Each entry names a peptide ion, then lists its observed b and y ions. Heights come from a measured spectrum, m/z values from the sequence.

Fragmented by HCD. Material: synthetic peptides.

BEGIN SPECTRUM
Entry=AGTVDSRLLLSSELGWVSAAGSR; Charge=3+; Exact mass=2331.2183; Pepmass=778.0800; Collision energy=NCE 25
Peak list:
175.119	7 y1
230.114	6 b3
319.172	14 y3
390.210	15 y4
417.217	10 y8++
457.259	7 b9++
461.247	21 y5
548.279	100 y6
647.347	84 y7
665.354	37 b13++
721.896	18 b14++
750.407	36 b15++
833.426	37 y8
843.446	26 b16++
890.448	94 y9
892.981	13 b17++
1003.532	26 y10
1026.594	12 b10
1329.701	15 b13
1499.806	16 b15
END SPECTRUM

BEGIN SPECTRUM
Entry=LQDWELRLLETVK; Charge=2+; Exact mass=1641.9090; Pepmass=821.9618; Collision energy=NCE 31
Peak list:
147.113	100 y1
242.150	67 b2
246.181	54 y2
347.229	75 y3
357.177	41 b3
471.246	4 b7++
476.271	35 y4
527.788	16 b8++
543.256	9 b4
584.330	15 b9++
589.356	14 y5
643.877	100 y10++
648.851	26 b10++
672.299	13 b5
699.375	35 b11++
701.390	37 y11++
702.440	10 y6
765.420	40 y12++
785.383	3 b6
858.541	20 y7
941.484	24 b7
971.625	27 y8
1054.568	21 b8
1100.667	20 y9
1167.652	41 b9
1286.747	20 y10
1296.695	78 b10
1397.742	46 b11
1401.774	57 y11
1496.811	62 b12
END SPECTRUM

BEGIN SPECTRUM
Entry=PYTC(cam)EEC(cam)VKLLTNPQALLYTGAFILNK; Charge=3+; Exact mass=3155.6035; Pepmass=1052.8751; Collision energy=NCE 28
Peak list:
147.113	10 y1
261.123	31 b2
261.156	38 y2
362.171	21 b3
374.240	38 y3
487.324	24 y4
522.202	7 b4
634.392	19 y5
640.786	11 b10++
651.244	18 b5
697.328	4 b11++
705.429	10 y6
747.852	4 b12++
762.451	43 y7
774.943	26 y14++
780.287	26 b6
804.873	12 b13++
853.400	7 b14++
863.499	56 y8
917.429	15 b15++
940.318	14 b7
952.948	27 b16++
1009.490	25 b17++
1026.562	100 y9
1039.386	41 b8
1059.620	3 y19++
1066.032	5 b18++
1139.646	68 y10
1167.481	13 b9
1252.730	41 y11
1280.565	14 b10
1323.767	33 y12
1393.649	13 b11
1448.735	7 b25++
1448.751	7 y25++
1451.826	7 y13
1494.697	9 b12
1548.878	35 y14
1608.740	22 b13
1662.921	4 y15
1763.969	4 y16
END SPECTRUM

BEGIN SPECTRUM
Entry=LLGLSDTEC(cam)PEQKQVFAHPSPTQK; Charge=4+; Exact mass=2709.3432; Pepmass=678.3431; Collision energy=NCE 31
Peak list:
147.113	40 y1
227.175	64 b2
275.171	6 y2
284.197	53 b3
329.182	8 y6++
397.711	19 y7++
473.272	30 y4
560.304	8 y5
627.981	11 y16+++
657.357	100 y6
748.404	14 y13++
772.030	28 y20+++
794.416	24 y7
828.732	15 y22+++
861.452	60 y15++
865.453	23 y8
941.467	27 y16++
1012.521	19 y9
1056.513	20 y18++
1157.542	17 y20++
1239.648	10 y11
END SPECTRUM